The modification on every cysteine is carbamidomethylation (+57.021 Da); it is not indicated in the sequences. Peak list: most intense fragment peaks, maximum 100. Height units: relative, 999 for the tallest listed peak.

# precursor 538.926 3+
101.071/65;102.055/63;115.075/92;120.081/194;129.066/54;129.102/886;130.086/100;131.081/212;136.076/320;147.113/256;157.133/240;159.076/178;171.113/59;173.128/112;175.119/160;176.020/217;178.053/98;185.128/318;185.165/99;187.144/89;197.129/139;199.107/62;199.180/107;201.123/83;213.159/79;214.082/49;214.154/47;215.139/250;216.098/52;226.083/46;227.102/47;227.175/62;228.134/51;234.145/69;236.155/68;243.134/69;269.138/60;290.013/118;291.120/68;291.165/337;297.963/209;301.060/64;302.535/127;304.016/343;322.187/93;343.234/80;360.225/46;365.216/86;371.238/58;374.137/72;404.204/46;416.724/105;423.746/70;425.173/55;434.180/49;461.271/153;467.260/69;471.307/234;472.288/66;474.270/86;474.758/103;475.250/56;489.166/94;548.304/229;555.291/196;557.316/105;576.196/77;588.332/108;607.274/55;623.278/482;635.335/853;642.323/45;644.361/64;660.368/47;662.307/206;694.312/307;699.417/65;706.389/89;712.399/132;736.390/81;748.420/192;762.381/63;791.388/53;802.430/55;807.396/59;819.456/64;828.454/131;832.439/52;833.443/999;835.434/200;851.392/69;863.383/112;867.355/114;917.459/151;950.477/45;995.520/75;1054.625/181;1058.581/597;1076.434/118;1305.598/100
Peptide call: YKPEM[+15.9949]DSLSSGIGSK, very high, 99%
Modifications: oxidation on M5 | Chemical formula: C68H111N17O26S | Monoisotopic mass: 1613.7607 Da | Intensity explained: 30% | Backbone bonds with an ion: 9 of 14
Assigned peaks:
m/z 102.055: imm(E)
m/z 129.102: y1-H2O
m/z 130.086: y1-NH3
m/z 136.076: imm(Y)
m/z 147.113: y1
m/z 228.134: internal GIG
m/z 234.145: y2
m/z 291.165: y3
m/z 374.137: internal PEM[+15.9949]
m/z 425.173: b7-H2O(2+)
m/z 434.180: b7(2+)
m/z 461.271: y5
m/z 489.166: internal PEM[+15.9949]D
m/z 548.304: y6
m/z 576.196: internal PEM[+15.9949]DS
m/z 635.335: y7
m/z 662.307: y13(2+)
m/z 748.420: y8
m/z 867.355: b7
m/z 950.477: y10
m/z 1305.598: y13-H2O

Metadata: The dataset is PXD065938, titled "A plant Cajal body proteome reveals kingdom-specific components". The specimen is from Nicotiana benthamiana. Experimental condition: material: leaf nuclear fractions and isolated Cajal bodies; extract: fluorescence-activated sorted nuclei and particles, crosslink reversed; method: label-free, Orbitrap Exploris 480, top20 HCD; pooled peak list. Digestion of the proteins employed trypsin. Processing: isotope clusters collapsed and converted to charge 1; other peaks left as measured.